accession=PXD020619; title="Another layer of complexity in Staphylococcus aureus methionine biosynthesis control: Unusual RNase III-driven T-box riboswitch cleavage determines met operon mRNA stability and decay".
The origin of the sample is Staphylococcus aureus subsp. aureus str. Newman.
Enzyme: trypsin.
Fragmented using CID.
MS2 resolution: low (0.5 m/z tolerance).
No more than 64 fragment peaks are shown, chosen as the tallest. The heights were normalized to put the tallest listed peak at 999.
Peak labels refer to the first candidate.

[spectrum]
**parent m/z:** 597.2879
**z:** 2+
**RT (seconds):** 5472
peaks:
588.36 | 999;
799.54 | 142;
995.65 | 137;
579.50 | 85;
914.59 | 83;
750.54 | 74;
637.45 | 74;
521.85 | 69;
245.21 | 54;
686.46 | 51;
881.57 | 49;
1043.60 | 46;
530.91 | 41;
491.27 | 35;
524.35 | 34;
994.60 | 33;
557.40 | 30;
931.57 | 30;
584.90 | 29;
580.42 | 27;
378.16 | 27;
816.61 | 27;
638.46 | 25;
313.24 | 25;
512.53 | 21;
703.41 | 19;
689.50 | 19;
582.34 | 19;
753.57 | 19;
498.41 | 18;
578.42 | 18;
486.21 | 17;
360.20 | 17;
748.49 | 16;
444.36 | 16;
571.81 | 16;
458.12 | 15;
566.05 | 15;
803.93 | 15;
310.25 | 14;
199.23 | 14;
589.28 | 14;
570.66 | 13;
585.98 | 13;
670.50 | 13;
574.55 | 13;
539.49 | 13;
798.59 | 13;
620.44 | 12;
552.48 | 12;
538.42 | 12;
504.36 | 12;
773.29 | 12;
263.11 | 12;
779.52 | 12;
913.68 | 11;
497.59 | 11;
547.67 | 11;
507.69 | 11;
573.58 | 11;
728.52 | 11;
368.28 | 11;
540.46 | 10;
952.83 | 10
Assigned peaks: y3 at 378.16, y4 at 491.27, y7 at 881.57, y8 at 994.60, b3 at 313.24, b7 at 816.61, b8 at 931.57, b9++ at 530.91, y2-H2O at 245.21, y9-H2O++ at 524.35, b6-NH3 at 686.46, b7-NH3 at 799.54, b8-NH3 at 914.59, b9-NH3 at 1043.60, precursor-H2O++ at 588.36
Interpretation: QAIKDFLDED
Reliability: 0.99
Modified residues: none | Theoretical neutral mass: 1192.5612 Da | Precursor error: +0.1 ppm | Matched intensity: 60% | Cleavages seen: 6 of 9 | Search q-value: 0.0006 | Organism: Staphylococcus aureus | Precursor neutral mass: 1192.561 Da | Residues whose order the peaks leave open: Q1-A2, K4-F6